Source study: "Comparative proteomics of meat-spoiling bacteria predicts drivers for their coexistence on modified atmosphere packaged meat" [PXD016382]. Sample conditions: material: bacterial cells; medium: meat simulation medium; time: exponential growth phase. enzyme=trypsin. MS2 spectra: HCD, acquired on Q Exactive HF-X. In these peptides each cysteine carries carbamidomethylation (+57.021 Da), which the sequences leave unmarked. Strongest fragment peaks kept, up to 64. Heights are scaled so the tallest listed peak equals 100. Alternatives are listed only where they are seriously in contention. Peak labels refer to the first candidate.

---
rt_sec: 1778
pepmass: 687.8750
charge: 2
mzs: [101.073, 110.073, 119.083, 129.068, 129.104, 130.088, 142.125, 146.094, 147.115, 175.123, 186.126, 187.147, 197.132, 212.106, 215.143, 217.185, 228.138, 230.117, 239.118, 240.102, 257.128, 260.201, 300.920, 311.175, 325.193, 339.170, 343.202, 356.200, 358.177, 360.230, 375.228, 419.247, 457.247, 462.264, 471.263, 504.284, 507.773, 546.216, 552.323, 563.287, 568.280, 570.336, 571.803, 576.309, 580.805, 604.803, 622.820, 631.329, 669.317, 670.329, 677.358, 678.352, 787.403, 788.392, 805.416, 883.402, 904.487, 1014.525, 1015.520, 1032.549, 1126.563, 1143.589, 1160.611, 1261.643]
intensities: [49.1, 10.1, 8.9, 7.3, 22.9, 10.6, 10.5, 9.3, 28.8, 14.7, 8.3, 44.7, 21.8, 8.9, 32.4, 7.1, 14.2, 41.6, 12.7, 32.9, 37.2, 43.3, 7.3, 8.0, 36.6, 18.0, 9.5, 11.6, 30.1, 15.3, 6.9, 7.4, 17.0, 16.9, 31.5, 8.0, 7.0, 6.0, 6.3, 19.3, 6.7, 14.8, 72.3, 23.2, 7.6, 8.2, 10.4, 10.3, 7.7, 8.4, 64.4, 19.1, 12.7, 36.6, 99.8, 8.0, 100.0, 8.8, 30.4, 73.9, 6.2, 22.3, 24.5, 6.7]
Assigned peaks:
  101.073 Imm-Q
  129.104 y1-H2O
  130.088 y1-NH3
  147.115 y1
  187.147 a2
  197.132 b2-H2O
  212.106 TQ-H2O internal
  215.143 b2
  228.138 QV internal
  230.117 TQ internal
  257.128 QQ internal
  260.201 y2
  325.193 b3-H2O
  343.202 b3
  356.200 QQV internal
  358.177 TQQ internal
  375.228 y3
  457.247 TQQV internal
  462.264 y4
  471.263 b4
  507.773 y9-H2O++
  552.323 b5-H2O
  570.336 b5
  571.803 y10-H2O++
  576.309 y5
  580.805 y10++
  622.820 y11-NH3++
  631.329 y11++
  677.358 y6
  787.403 y7-H2O
  788.392 y7-NH3
  805.416 y7
  904.487 y8
  1015.520 y9-NH3
  1032.549 y9
  1143.589 y10-NH3
  1160.611 y10
Top candidate: ITQQVQTNSDLK, 0.99
Mods: none
Elemental formula: C57H99N17O22
Monoisotopic mass: 1373.7151 Da
Mass error: +14.8 ppm
Matched intensity: 80%
Backbone bonds with an ion: 11 of 11
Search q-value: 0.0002
Measured neutral mass: 1373.735 Da
Stretches of unproven order: none